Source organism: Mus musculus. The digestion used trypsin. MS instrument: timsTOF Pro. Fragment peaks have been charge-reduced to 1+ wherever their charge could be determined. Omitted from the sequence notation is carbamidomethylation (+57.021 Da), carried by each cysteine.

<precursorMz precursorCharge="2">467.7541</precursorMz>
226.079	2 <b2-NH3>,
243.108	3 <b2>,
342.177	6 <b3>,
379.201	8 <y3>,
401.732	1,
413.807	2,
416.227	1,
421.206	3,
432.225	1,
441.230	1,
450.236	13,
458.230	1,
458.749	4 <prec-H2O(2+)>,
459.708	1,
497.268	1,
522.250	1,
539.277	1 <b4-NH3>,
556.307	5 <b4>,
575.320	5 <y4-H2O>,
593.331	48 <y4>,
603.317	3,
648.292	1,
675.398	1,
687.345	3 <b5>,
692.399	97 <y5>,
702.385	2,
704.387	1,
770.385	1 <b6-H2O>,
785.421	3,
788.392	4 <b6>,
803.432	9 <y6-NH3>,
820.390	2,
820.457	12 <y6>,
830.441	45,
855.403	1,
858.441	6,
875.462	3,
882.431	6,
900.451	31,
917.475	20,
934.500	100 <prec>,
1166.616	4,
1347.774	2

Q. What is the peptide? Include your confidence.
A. NQVK(hib)MTK
Estimated confidence: high, 90%
Other candidates: none found

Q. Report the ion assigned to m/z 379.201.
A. mz=379.201; ion=y3; description=the last 3 residues (MTK), charge 1+

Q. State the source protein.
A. Acyl-coenzyme A thioesterase 1 (Acot1, O55137), residues 280 to 286 (other genes whose proteins hold it: 1).

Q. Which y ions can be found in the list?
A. y3, y4, y5 and y6.

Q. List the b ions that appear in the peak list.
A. b2, b3, b4, b5 and b6.